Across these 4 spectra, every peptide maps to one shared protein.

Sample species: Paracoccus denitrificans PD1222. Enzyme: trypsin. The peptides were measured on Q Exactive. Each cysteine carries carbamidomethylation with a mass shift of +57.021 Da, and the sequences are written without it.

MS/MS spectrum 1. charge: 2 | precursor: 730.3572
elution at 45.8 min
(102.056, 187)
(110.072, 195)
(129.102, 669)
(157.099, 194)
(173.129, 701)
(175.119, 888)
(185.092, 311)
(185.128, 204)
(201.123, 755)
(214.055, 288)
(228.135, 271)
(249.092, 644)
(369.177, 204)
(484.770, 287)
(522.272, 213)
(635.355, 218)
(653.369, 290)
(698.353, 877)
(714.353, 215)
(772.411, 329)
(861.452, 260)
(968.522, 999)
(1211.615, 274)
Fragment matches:
mz,ion
175.12,y1
522.27,y4
635.36,y5
772.41,y6
968.52,y8
484.77,y8²⁺
1211.62,y10
249.09,b2
185.09,b2-CH4SO
698.35,parent-CH4SO²⁺
102.06,imm(E)
110.07,imm(H)
First choice: TM(ox)ENPVHIEAFR (confidence 99%)

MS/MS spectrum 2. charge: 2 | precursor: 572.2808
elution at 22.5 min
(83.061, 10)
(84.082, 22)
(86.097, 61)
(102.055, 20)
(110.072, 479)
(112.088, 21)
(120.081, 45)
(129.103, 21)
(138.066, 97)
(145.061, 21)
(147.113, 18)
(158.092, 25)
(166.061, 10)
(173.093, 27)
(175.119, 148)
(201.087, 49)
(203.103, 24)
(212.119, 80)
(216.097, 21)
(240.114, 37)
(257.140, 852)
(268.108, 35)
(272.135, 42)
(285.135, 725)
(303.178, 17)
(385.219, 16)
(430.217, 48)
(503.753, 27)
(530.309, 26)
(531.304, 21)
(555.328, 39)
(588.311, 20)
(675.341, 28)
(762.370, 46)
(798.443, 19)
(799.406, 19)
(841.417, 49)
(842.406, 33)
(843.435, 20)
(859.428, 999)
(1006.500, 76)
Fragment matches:
mz,ion
175.12,y1
588.31,y6
675.34,y7
762.37,y8
859.43,y9
430.22,y9²⁺
1006.50,y10
503.75,y10²⁺
285.14,b2
158.09,y1-NH3
841.42,y9-H2O
842.41,y9-NH3
257.14,a2
145.06,internal SG
86.10,imm(L/I)
102.06,imm(E)
110.07,imm(H)
112.09,imm(R-NH3)
120.08,imm(F)
First choice: HFPSSGLGGER (confidence 99%)

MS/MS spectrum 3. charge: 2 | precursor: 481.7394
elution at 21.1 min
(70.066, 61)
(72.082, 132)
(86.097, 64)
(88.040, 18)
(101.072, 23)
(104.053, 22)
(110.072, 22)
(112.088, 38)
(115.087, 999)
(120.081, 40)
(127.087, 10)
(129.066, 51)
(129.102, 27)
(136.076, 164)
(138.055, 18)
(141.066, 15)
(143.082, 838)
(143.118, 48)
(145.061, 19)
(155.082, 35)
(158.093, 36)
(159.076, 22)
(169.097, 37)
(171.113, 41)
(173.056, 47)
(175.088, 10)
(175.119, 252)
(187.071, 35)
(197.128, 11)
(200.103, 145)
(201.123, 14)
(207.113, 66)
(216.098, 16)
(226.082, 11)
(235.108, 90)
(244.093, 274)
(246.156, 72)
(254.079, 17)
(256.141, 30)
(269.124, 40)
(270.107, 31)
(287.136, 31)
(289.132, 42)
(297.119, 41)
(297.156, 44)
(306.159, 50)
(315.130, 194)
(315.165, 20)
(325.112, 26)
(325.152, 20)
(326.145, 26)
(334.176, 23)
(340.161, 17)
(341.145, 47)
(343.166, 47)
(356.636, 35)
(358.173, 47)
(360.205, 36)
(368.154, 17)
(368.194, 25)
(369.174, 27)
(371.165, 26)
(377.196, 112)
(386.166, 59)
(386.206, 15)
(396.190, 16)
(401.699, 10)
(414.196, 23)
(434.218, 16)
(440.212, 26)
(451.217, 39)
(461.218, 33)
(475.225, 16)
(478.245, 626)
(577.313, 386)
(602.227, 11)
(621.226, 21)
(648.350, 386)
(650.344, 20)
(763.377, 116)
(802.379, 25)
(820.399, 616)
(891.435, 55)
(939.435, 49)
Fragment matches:
mz,ion
175.12,y1
306.16,y2
377.20,y3
478.25,y4
577.31,y5
648.35,y6
763.38,y7
820.40,y8
891.44,y9
143.08,b2
200.10,b3
315.13,b4
386.17,b5
158.09,y1-NH3
289.13,y2-NH3
461.22,y4-NH3
401.70,y8-H2O²⁺
297.12,b4-H2O
368.15,b5-H2O
115.09,a2
287.14,a4
358.17,a5
101.07,internal AG-CO
129.07,internal AG
143.12,internal AV-CO
145.06,internal GD-CO
159.08,internal DA-CO
171.11,internal AV
173.06,internal GD
187.07,internal DA
201.12,internal VT
244.09,internal AGD
72.08,imm(V)
88.04,imm(D)
104.05,imm(M)
112.09,imm(R-NH3)
First choice: AAGDAVTAMR (confidence 99%)

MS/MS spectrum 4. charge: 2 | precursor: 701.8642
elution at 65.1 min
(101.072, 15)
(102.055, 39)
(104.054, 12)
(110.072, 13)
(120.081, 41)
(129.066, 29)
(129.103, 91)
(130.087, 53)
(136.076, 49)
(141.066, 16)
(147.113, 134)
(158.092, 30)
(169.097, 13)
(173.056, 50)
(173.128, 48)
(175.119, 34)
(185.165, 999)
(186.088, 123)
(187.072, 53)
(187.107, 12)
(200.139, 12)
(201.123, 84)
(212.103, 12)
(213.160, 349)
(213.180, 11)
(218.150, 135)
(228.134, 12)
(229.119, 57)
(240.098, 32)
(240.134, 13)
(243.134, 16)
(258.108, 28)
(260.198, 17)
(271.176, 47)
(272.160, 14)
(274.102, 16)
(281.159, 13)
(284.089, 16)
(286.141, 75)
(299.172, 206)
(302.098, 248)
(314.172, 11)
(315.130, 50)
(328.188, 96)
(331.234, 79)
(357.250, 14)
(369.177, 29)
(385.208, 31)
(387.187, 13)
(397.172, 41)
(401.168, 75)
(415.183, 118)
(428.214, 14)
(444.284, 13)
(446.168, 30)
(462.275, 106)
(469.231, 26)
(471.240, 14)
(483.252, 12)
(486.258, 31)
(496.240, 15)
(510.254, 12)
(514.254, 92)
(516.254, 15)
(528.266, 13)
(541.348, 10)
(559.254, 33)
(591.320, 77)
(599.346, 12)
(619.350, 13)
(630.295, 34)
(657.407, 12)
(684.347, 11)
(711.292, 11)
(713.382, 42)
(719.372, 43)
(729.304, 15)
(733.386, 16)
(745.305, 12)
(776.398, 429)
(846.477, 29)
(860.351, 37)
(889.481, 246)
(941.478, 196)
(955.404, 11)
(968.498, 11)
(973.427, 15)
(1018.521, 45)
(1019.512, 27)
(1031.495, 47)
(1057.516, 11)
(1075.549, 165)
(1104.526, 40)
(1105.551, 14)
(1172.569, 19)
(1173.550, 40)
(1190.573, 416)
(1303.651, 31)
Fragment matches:
mz,ion
147.11,y1
218.15,y2
331.23,y3
462.28,y4
591.32,y5
719.37,y6
776.40,y7
889.48,y8
1018.52,y9
1075.55,y10
1190.57,y11
1303.65,y12
213.16,b2
328.19,b3
385.21,b4
514.25,b5
129.10,y1-H2O
130.09,y1-NH3
200.14,y2-H2O
201.12,y2-NH3
1172.57,y11-H2O
1173.55,y11-NH3
496.24,b5-H2O
185.17,a2
486.26,a5
158.09,internal GQ-CO
173.06,internal DG
186.09,internal GQ
187.07,internal GE
229.12,internal LD
240.10,internal QE-H2O
243.13,internal EI
258.11,internal QE
284.09,internal DGE-H2O
286.14,internal LDG
299.17,internal IGQ
302.10,internal DGE
315.13,internal GQE
415.18,internal LDGE
428.21,internal EIGQ
446.17,internal GQEM
101.07,imm(Q)
102.06,imm(E)
104.05,imm(M)
First choice: VLDGEIGQEMLAK (confidence 99%)

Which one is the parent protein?
TRAP dicarboxylate transporter, DctP subunit (Pden_4715, A1BB82).

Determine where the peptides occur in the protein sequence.
HFPSSGLGGER (58-68), VLDGEIGQEMLAK (114-126), TMENPVHIEAFR (165-176), AAGDAVTAMR (254-263).

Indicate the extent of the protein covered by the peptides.
That is 46 of 322 residues, so 14%.